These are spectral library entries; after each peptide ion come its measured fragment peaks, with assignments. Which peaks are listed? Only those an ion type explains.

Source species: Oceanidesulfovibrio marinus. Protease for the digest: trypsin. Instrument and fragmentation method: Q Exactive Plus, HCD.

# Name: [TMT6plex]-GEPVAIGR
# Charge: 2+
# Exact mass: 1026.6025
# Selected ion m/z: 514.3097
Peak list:
112.087[150] (imm. R-NH3),158.092[322] (y1-NH3),175.119[1000] (y1),
215.114[310] (y2-NH3),230.170[605] (intact tag),232.140[139] (y2),
287.191[117] (b1),328.198[148] (y3-NH3),345.224[149] (y3),
388.240[98] (a2),416.233[536] (b2),505.304[94] (parent-H2O²⁺),
612.380[498] (y6),655.396[76] (a5),683.391[644] (b5),
796.472[194] (b6),853.492[98] (b7)
$$$$
Probability correct: 95%

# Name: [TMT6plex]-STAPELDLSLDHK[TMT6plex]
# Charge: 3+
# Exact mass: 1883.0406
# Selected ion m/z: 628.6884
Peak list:
102.055[216] (imm. E),110.072[98] (imm. H),230.170[316] (intact tag),
257.171[248] (y2²⁺),298.139[54] (int. APE),314.684[109] (y3²⁺),
371.226[72] (y4²⁺),376.275[1000] (y1),414.741[104] (y5²⁺),
418.251[42] (b2),455.213[136] (int. PELD),462.279[42] (y6-H2O²⁺),
471.284[153] (y6²⁺),489.287[285] (b3),513.335[350] (y2),
622.685[47] (parent-H2O³⁺),623.019[96] (parent-H2O³⁺ 13C),715.382[214] (b5),
741.448[69] (y4),943.494[289] (b7),1056.586[58] (b8),
1371.721[47] (b11)
$$$$
Probability correct: 99%

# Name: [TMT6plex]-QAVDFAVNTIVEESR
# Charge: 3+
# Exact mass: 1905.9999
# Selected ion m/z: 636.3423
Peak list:
120.081[1000] (imm. F),175.119[190] (y1),230.170[467] (intact tag),
262.150[264] (y2),391.192[125] (y3),520.235[193] (y4),
528.332[123] (b3),619.304[638] (y5),624.316[179] (y11-NH3²⁺),
643.360[683] (b4),732.388[235] (y6),790.428[465] (b5),
833.430[163] (y7),861.465[659] (b6),930.456[148] (y8-NH3),
947.479[281] (y8),960.535[175] (b7)
$$$$
Probability correct: 95%

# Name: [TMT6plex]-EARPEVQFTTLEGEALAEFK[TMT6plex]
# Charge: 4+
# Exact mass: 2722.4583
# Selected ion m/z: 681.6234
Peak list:
102.055[481] (imm. E),120.081[188] (imm. F),157.133[124] (int. AL-CO),
173.092[85] (int. EA-CO),185.128[147] (int. AL),187.071[374] (int. EG),
201.087[193] (int. EA),230.170[382] (intact tag),258.108[94] (int. GEA),
376.275[876] (y1),523.344[1000] (y2),634.375[101] (y3-H2O),
644.348[113] (b9²⁺),652.386[761] (y3),677.364[82] (parent-NH3⁴⁺),
685.866[211] (b10-H2O²⁺),694.872[407] (b10²⁺),723.424[742] (y4),
742.409[102] (b11-H2O²⁺),751.414[461] (b11²⁺),815.935[644] (b12²⁺),
836.508[113] (y5),844.446[531] (b13²⁺),908.967[726] (b14²⁺),
944.485[720] (b15²⁺)
$$$$
Probability correct: 99%